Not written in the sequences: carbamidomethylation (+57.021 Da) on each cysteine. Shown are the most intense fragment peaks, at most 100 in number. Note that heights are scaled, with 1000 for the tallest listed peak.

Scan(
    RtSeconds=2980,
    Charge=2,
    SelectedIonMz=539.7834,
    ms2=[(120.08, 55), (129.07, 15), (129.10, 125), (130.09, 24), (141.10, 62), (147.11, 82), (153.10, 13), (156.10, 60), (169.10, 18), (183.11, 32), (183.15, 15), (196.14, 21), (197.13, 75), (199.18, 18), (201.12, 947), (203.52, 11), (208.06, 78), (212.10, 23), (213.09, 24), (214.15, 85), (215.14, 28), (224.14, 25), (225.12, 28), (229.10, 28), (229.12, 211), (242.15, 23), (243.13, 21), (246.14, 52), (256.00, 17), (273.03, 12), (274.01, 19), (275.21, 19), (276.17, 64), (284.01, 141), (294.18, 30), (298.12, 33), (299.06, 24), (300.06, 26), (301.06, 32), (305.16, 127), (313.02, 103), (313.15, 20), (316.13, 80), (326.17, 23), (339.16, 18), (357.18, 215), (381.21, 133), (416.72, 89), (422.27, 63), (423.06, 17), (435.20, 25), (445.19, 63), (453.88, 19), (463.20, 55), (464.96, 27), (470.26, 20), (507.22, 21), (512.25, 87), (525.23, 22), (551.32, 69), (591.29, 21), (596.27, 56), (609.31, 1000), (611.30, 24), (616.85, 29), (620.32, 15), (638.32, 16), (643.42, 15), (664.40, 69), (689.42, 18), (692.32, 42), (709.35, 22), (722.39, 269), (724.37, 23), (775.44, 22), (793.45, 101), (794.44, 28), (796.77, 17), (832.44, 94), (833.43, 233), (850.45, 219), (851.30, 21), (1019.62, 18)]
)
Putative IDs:
1. DIQIPMSFK 99%
Modified residues: none | Chemical formula: C49H79N11O14S | Mass error: -0.6 ppm | Explained intensity: 70% | Bonds covered: 7 of 8 | From protein: Uncharacterized protein C1orf141 (C1orf141, Q5JVX7) | Organism: Homo sapiens | Observed mass: 1077.552 Da | Order not fixed by the main ion series: D1-I2
What each peak is: {"609.31": "y5", "201.12": "a2", "722.39": "y6", "833.43": "y7-NH3", "850.45": "y7", "357.18": "b3", "229.12": "b2", "381.21": "y3", "305.16": "y5 2+", "129.10": "y1-H2O", "832.44": "y7-H2O", "416.72": "y7-H2O 2+", "512.25": "y4", "214.15": "int IQ-CO", "147.11": "y1", "316.13": "int PMS", "276.17": "y2-H2O", "120.08": "imm F", "463.20": "int PMSF", "298.12": "int PMS-H2O", "294.18": "y2", "229.10": "int PM", "130.09": "y1-NH3", "242.15": "int IQ", "591.29": "y5-H2O", "470.26": "b4", "339.16": "b3-H2O"}

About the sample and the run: Source species: Homo sapiens. The protease here was trypsin. Acquired with HCD fragmentation.